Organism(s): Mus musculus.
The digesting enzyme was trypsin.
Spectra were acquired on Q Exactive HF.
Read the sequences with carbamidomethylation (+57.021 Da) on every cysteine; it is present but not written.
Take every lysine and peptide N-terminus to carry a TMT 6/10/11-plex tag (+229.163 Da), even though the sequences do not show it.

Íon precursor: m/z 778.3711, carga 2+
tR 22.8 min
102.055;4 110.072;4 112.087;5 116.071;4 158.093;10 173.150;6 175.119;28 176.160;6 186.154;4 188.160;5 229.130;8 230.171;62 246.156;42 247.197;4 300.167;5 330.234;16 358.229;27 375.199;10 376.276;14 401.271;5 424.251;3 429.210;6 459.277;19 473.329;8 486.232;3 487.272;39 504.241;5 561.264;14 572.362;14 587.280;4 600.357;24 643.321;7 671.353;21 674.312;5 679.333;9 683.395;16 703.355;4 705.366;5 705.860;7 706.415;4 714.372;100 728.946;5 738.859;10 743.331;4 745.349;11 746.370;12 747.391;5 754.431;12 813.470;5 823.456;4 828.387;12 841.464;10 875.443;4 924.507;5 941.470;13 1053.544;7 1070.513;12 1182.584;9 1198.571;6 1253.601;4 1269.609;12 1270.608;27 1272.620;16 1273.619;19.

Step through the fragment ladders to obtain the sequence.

Neutral mass 1554.728 Da (precursor m/z 778.3711, 2+).

y ions: C-terminus first, starting mass water plus a proton (19.018):
y1 175.119: +156.101 = R
y2 246.156: +71.037 = A
y3 375.199: +129.043 = E
y4 504.241: +129.042 = E
MH+ minus the last y ion: 1051.49 = an open gap

The b series is read from the N-terminus and starts from a proton (1.007):
b1 358.229: +357.222 = Q with the terminal +229.16
b2 487.272: +129.043 = E
b3 600.357: +113.085 = L/I
b4 747.391: +147.034 = M(+15.99)

The complement of y 504.241 lies 305.11 from b 747.391: an open gap

What the steps support is QELM[+15.9949][gap 305.11]EEAR; they leave the rest open. Read L as L or I.

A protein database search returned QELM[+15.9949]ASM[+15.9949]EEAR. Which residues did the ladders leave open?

The gap of 305.11 is ASM[+15.9949], calculated 305.105.
Its calculated mass is 1554.722 Da, and the precursor gives 1554.728.

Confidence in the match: 99%
Peak identities:
mz,ion
102.055,imm(E)
112.087,imm(R-NH3)
158.093,y1-NH3
175.119,y1
229.130,y2-NH3
230.171,whole tag
246.156,y2
330.234,a1
358.229,b1
375.199,y3
459.277,a2
486.232,y4-H2O
487.272,b2
504.241,y4
572.362,a3
587.280,y5-CH4SO
600.357,b3
674.312,y6-CH4SO
683.395,b4-CH4SO
745.349,y7-CH4SO
746.370,precursor-CH4SO²⁺
747.391,b4
754.431,b5-CH4SO
841.464,b6-CH4SO